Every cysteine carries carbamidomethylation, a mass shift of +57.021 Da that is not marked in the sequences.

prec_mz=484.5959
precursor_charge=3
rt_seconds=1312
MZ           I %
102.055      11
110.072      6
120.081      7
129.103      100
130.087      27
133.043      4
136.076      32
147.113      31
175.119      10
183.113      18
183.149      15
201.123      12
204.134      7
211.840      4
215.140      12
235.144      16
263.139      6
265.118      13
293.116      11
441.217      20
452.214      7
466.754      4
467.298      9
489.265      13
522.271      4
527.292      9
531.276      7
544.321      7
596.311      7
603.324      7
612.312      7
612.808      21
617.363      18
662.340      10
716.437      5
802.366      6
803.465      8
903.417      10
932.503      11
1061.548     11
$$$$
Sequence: KVYEESVKDNLK
Match confidence: 0.99
Modifications: none
Bond coverage: 9 of 11
Neutral mass: 1450.766 Da
Order taken from the database: D9-L11
Marked peaks: 147.11 is y1, 489.27 is y4, 617.36 is y5, 716.44 is y6, 803.47 is y7, 932.50 is y8, 466.75 is y8 2+, 1061.55 is y9, 531.28 is y9 2+, 612.81 is y10 2+, 662.34 is y11 2+, 129.10 is y1-H2O, 130.09 is y1-NH3, 522.27 is y9-H2O 2+, 102.06 is imm(E), 136.08 is imm(Y)

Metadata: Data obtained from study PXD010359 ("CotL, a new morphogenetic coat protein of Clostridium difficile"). Sample from Clostridioides difficile 630. Digested with trypsin. Precursors were fragmented using HCD; instrument: Q Exactive HF.